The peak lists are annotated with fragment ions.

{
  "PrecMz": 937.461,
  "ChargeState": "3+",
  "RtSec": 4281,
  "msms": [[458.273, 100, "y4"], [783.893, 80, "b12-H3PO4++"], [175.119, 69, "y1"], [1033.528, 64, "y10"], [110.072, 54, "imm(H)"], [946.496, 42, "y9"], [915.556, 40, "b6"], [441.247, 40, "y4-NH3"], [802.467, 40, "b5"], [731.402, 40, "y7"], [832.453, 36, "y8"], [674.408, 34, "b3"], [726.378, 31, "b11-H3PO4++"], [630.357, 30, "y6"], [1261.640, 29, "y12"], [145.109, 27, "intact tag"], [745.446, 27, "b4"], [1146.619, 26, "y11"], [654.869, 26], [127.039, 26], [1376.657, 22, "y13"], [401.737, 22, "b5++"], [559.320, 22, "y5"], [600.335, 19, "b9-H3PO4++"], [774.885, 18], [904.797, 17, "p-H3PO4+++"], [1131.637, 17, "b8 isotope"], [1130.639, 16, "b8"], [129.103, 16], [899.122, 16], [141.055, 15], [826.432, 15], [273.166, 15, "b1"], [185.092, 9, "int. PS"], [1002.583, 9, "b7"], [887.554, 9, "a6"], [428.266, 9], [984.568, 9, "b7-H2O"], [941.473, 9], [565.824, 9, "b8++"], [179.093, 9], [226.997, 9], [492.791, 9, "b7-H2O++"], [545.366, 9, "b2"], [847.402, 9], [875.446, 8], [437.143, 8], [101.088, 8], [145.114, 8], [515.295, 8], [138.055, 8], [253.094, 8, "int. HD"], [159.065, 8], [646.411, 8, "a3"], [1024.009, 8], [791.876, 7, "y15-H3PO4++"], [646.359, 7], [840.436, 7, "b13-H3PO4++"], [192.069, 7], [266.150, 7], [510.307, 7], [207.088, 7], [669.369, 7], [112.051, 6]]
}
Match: (itraq4)-QK(itraq4)EAGLSQS(ph)HDDLSNTTATPSVR
Assignment confidence: confident
PTMs: an iTRAQ 4-plex tag on the N-terminus, an iTRAQ 4-plex tag on K2 and phosphorylation on S9
Chemical formula: C107[13C]6H189N34[15N]2O45P
Calculated mass: 2809.3487 Da
Intensity explained: 79%
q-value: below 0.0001

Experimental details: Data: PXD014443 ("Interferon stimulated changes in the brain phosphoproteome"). The sample analysed here came from Mus musculus. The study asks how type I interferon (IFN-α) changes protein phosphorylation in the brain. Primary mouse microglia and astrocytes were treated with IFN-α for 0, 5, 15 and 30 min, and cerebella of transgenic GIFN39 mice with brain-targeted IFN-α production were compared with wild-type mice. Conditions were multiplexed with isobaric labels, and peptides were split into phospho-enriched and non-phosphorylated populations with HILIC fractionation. Recorded for this sample: material: primary astrocytes; extract: singly phosphorylated peptides; fraction: 2. The digest was prepared with trypsin. MS instrument: Q Exactive.